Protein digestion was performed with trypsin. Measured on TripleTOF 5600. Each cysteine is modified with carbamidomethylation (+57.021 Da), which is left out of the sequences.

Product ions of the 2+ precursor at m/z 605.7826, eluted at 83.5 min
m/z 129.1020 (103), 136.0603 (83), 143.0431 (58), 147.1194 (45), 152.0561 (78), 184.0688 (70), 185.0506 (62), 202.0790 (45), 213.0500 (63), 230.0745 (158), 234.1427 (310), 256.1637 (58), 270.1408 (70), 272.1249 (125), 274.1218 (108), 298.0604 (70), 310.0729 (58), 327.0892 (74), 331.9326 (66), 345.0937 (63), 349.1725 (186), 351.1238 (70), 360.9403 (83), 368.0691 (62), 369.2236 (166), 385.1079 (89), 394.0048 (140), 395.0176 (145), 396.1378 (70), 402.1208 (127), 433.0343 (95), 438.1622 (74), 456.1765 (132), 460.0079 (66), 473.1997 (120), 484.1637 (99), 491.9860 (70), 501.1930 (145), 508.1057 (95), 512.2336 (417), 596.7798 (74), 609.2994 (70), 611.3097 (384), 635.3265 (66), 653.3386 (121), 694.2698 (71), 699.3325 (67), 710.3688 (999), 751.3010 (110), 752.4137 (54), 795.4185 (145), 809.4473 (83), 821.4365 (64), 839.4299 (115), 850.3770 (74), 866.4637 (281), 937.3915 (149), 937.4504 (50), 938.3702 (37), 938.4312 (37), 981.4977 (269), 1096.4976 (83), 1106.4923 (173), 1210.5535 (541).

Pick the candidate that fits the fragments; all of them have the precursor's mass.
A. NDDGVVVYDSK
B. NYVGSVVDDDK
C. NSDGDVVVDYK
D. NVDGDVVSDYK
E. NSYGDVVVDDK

A, NDDGVVVYDSK. Matching b and y ions: 13 for A, 1 for B, 2 for C, 6 for D and 2 for E.

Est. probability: 0.99
Assignments: 710.3688 = y6 | 1210.5535 = precursor | 512.2336 = y4 | 611.3097 = y5 | 234.1427 = y2 | 866.4637 = y8 | 981.4977 = y9 | 349.1725 = y3 | 230.0745 = b2 | 501.1930 = b5 | 402.1208 = b4 | 272.1249 = internal DGV | 473.1997 = a5 | 129.1020 = y1-H2O | 484.1637 = b5-NH3 | 1096.4976 = y10 | 809.4473 = y7 | 327.0892 = b3-H2O | 596.7798 = precursor-H2O 2+ | 699.3325 = b7 | 213.0500 = b2-NH3 | 256.1637 = internal GVV | 202.0790 = a2